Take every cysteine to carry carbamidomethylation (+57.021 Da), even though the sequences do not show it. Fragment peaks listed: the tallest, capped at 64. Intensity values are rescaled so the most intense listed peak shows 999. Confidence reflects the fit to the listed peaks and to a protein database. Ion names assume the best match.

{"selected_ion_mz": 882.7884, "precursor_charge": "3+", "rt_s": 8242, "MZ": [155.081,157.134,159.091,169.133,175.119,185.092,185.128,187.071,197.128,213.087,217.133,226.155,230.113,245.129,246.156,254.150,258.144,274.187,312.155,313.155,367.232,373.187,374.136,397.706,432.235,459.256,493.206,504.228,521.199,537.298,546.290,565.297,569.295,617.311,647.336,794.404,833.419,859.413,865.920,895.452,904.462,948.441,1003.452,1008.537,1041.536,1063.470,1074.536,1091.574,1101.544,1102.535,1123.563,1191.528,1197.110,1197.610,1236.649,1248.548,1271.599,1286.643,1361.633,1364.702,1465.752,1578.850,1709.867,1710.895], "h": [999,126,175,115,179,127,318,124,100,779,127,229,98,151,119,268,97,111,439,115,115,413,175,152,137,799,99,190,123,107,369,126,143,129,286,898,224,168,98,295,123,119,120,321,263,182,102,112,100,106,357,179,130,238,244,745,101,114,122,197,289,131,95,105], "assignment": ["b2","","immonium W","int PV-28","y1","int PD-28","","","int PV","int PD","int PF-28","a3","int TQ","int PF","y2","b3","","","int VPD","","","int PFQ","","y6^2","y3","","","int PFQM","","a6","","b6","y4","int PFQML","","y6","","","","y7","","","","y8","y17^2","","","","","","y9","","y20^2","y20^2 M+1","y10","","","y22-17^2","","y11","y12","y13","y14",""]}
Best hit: GPVPDVPFQMLTQLDLTPQHWAR
Match confidence: near certain, 99%
PTMs: none
Formula: C121H184N32O33S
Monoisotopic mass: 2645.3424 Da
Precursor mass error: +0.4 ppm
Backbone bonds with an ion: 16 of 22
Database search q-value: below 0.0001
Source protein: TROVE domain protein (SPO0157, Q5LWW2)
Location: 258-280
Taxon: Ruegeria pomeroyi
Order taken from the database: G1-P2, P4-V6, P7-Q9, P18-Q19
Looks chimeric with: IAVSLAEGTQMNAIGGADDWTSPGGTK (3+), giving b2 185.128, y5 459.256, y6 546.290, y7 647.336, y8 833.419, y9 948.441, y10 1063.470, y12 1191.528, y13 1248.548, y14 1361.633

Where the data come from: Organisms in this study: Alteromonas macleodii and Ruegeria pomeroyi DSS-3. Sample details: strain: DSS-3; material: cells; medium: glucose + acetate. The sample was digested using trypsin. Run on Orbitrap Fusion.